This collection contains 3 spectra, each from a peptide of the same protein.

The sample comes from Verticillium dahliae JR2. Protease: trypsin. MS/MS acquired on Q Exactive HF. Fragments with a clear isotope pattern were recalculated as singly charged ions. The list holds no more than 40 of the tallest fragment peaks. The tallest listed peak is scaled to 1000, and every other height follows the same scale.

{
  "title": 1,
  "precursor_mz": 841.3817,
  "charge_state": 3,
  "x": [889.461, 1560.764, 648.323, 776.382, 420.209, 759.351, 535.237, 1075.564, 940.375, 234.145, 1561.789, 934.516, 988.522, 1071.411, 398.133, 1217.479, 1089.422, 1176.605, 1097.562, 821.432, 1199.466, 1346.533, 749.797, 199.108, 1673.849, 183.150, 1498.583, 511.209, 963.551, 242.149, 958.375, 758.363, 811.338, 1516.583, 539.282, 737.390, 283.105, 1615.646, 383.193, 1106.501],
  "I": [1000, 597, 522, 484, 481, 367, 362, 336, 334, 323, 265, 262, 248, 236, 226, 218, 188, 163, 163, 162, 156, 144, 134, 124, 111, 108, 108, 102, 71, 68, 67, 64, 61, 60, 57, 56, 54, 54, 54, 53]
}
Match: EGNDLYHEMQETSVIQLDGESK (99%)
Assigned peaks:
- y2, 234.145
- internal IQ, 242.149
- b3-H2O, 283.105
- b4-H2O, 398.133
- y4, 420.209
- b5-H2O, 511.209
- y5, 535.237
- y6, 648.323
- y7-H2O, 758.363
- y7-NH3, 759.351
- y7, 776.382
- b7-H2O, 811.338
- y8, 889.461
- b8-H2O, 940.375
- b8, 958.375
- y9, 988.522
- b9-H2O, 1071.411
- y10, 1075.564
- b9, 1089.422
- y11, 1176.605
- b10-H2O, 1199.466
- b10, 1217.479
- b11, 1346.533
- b13-H2O, 1516.583
- b14-H2O, 1615.646

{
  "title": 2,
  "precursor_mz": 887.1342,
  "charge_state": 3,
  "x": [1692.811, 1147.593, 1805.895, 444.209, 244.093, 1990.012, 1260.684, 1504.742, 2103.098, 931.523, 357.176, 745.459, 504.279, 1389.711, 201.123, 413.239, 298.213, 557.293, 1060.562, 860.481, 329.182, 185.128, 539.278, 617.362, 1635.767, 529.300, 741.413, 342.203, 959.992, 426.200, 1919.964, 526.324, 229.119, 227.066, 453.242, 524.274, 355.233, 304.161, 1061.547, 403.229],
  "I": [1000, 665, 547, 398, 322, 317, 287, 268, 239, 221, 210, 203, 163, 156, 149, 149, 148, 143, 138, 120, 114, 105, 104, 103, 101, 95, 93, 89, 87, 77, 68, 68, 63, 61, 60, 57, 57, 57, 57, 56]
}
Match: SLQDIIAILGMDELSEADKLTVER (99%)
Assigned peaks:
- internal IA, 185.128
- b2, 201.123
- internal DI, 229.119
- internal QD, 244.093
- internal IIA, 298.213
- y2, 304.161
- b3, 329.182
- internal DII, 342.203
- internal AILG, 355.233
- internal LQD, 357.176
- y3, 403.229
- internal DIIA, 413.239
- b4-H2O, 426.200
- b4, 444.209
- y4, 504.279
- a5, 529.300
- b5-H2O, 539.278
- b5, 557.293
- y5, 617.362
- b7, 741.413
- y6, 745.459
- y7, 860.481
- y8, 931.523
- y17++, 959.992
- y9, 1060.562
- y10, 1147.593
- y11, 1260.684
- y12, 1389.711
- y13, 1504.742
- y15, 1692.811
- y16, 1805.895
- y18, 1990.012
- y19, 2103.098

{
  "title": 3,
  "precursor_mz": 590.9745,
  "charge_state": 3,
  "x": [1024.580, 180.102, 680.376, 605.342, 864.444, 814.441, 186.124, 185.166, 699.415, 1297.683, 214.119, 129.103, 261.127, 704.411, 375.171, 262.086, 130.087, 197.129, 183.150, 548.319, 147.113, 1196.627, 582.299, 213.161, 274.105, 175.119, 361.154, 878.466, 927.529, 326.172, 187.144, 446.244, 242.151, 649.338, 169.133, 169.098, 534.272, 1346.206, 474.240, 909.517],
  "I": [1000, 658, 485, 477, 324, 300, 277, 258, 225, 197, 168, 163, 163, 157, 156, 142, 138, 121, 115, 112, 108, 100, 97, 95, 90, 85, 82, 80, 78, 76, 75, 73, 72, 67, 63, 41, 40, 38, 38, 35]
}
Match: IM[Oxidation]NVTGDPIDERGPIK (99%)
Assigned peaks:
- y1-H2O, 129.103
- y1-NH3, 130.087
- y1, 147.113
- b2-CH4SO, 197.129
- b2, 261.127
- internal TGD, 274.105
- internal DPI, 326.172
- internal M[Oxidation]NV, 361.154
- b3, 375.171
- a4, 446.244
- b4, 474.240
- y12++, 649.338
- y6, 699.415
- y7, 814.441
- y8-H2O, 909.517
- y8, 927.529
- y9, 1024.580
- y11, 1196.627
- y12, 1297.683

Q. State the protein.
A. ATP synthase subunit beta (BJF96_g6246, A0A2J8CRE1).

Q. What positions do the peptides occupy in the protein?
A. IMNVTGDPIDERGPIK (132-147), EGNDLYHEMQETSVIQLDGESK (230-251), SLQDIIAILGMDELSEADKLTVER (420-443).

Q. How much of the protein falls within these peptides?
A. Coverage: 62 of 517 residues, 12%.